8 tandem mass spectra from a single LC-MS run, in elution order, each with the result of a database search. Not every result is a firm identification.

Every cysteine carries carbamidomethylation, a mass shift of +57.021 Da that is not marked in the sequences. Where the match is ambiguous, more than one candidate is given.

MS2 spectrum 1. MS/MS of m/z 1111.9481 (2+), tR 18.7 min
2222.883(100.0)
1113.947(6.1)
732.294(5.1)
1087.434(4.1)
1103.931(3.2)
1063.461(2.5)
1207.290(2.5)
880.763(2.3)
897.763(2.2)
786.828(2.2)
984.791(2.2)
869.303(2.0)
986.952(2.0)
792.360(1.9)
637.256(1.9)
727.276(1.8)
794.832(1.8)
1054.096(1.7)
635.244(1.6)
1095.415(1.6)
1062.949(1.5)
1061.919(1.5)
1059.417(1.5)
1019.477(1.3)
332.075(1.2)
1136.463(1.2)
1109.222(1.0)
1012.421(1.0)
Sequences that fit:
  DHMNASAQGHSPEEPPPPSS(+79.97)A | 0.30
  DHMNASAQGHSPEEPPPPS(+79.97)SA | 0.30
  another sequence or form | 0.40
The site of the modification is ambiguous.
Labelled peaks for the leading candidate:
635.244: y6
727.276: b7
732.294: y7
794.832: b15²⁺
1062.949: parent-H3PO4²⁺
1087.434: y10
1136.463: b11
2222.883: parent

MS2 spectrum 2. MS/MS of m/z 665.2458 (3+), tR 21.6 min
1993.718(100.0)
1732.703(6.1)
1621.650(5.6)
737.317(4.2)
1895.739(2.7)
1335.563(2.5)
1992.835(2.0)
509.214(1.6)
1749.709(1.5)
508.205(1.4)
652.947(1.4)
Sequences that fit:
  GYDRY(+79.97)EDYDY(+79.97)RYR | 0.15
  GYDRY(+79.97)EDYDYRY(+79.97)R | 0.15
  GY(+79.97)DRYEDYDY(+79.97)RYR | 0.10
  GY(+79.97)DRYEDYDYRY(+79.97)R | 0.10
  another sequence or form | 0.50
The site of the modification is ambiguous.
Labelled peaks for the leading candidate:
508.205: y6²⁺
737.317: y4
1993.718: parent

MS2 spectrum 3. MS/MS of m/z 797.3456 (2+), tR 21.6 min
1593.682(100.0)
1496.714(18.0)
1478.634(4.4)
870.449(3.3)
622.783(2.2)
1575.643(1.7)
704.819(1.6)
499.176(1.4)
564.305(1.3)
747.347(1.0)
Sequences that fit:
  DYAPPPRDY(+79.97)TYR | 0.30
  DYAPPPRDYTY(+79.97)R | 0.20
  another sequence or form | 0.50
The site of the modification is ambiguous.
Labelled peaks for the leading candidate:
622.783: y9²⁺
1478.634: y11
1593.682: parent

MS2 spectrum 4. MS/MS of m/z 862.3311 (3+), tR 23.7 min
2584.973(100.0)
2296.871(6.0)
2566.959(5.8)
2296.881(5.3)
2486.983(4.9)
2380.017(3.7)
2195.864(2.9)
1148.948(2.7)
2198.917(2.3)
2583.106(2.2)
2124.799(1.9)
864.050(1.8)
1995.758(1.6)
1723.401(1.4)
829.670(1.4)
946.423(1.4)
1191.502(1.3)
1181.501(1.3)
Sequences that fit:
  CQTAEADSES(+79.97)DHEVPEPESEMK | 0.30
  CQTAEADS(+79.97)ESDHEVPEPESEMK | 0.25
  another sequence or form | 0.45
The site of the modification is ambiguous.
Labelled peaks for the leading candidate:
829.670: parent-H3PO4³⁺
946.423: y8
1148.948: y20²⁺
1995.758: y17
2124.799: y18
2198.917: y20-H3PO4
2296.881: y20
2584.973: parent

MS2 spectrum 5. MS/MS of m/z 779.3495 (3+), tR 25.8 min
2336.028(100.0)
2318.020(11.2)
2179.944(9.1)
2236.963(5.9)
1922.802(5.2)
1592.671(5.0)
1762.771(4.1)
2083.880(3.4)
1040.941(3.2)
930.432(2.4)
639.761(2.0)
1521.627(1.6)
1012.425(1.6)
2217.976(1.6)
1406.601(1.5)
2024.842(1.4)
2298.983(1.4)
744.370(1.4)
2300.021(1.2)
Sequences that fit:
  VGVGTCGIADKPMTQY(+79.97)QDTSK | 0.98
Labelled peaks:
639.761: y10²⁺
744.370: b8
930.432: b10
1012.425: y17²⁺
1040.941: y18²⁺
1406.601: y11
1521.627: y12
1592.671: y13
1762.771: y15
1922.802: y16
2179.944: y19
2236.963: y20
2336.028: parent

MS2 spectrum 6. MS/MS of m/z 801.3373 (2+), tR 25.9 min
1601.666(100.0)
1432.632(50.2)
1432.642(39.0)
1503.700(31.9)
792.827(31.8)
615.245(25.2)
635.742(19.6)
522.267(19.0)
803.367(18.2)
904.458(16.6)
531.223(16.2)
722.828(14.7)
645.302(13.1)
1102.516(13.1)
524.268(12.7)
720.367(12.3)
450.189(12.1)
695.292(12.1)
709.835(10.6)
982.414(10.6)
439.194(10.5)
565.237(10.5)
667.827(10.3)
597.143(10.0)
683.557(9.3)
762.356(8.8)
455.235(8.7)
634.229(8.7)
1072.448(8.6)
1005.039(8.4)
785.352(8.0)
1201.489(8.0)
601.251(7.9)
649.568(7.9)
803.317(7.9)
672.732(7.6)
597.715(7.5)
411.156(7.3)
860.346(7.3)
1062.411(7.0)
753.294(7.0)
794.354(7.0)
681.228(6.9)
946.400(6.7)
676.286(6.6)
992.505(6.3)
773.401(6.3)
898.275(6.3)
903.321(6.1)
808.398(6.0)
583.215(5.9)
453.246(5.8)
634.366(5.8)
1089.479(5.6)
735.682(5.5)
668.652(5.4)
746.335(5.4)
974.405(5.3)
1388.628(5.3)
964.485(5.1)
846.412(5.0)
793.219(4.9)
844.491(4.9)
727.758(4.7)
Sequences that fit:
  SQWES(+79.97)PSPTPSYR | 0.90
Labelled peaks:
522.267: y4
531.223: b4
720.367: y6
792.827: parent-NH3²⁺
904.458: y8
982.414: b9-H3PO4
1062.411: b9-H2O
1102.516: y10-H3PO4
1601.666: parent

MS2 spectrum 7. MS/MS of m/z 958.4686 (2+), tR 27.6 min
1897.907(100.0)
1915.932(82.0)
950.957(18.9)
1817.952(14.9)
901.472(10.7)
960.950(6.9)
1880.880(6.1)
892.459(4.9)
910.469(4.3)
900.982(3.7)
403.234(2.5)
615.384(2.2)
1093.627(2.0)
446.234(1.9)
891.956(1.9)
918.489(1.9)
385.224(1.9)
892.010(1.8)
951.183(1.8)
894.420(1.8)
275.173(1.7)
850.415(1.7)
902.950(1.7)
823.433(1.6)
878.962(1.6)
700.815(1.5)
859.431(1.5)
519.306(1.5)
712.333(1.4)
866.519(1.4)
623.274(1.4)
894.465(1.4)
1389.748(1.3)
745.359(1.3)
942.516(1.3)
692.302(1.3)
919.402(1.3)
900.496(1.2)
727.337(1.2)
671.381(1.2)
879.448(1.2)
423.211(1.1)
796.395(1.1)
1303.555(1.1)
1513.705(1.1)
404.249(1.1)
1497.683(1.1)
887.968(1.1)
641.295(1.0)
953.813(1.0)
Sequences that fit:
  QAQTQTS(+79.97)PEHLVLQQK | 0.85
  another sequence or form | 0.15
Labelled peaks:
275.173: y2
403.234: y3
615.384: y5
641.295: b6-NH3
692.302: b12-NH3²⁺
700.815: b12²⁺
727.337: b7-H3PO4
850.415: y14-NH3²⁺
1389.748: y12-H3PO4
1513.705: b13
1915.932: parent

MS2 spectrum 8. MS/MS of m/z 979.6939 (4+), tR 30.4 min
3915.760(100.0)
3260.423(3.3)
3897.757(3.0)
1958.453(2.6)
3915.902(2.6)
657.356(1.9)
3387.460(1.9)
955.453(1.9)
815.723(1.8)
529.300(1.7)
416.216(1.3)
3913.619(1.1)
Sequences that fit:
  SGSALLQSQSSTEDPKDEPAELKPDSEDLSSQSS(+79.97)ASK | 0.10
  SGSALLQSQSSTEDPKDEPAELKPDSEDLSSQS(+79.97)SASK | 0.10
  SGSALLQSQSSTEDPKDEPAELKPDSEDLSS(+79.97)QSSASK | 0.10
  SGSALLQSQSSTEDPKDEPAELKPDSEDLSSQSSAS(+79.97)K | 0.10
  another sequence or form | 0.60
The site of the modification is ambiguous.
Labelled peaks for the leading candidate:
416.216: b5
529.300: b6
657.356: b7
3387.460: y31
3915.760: parent

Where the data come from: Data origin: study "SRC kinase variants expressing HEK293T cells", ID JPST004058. The analysed material came from Homo sapiens. The sample: strain: HEK293T; material: cell lysate; extract: TiO2 phosphopeptide enrichment. Proteins were digested with trypsin.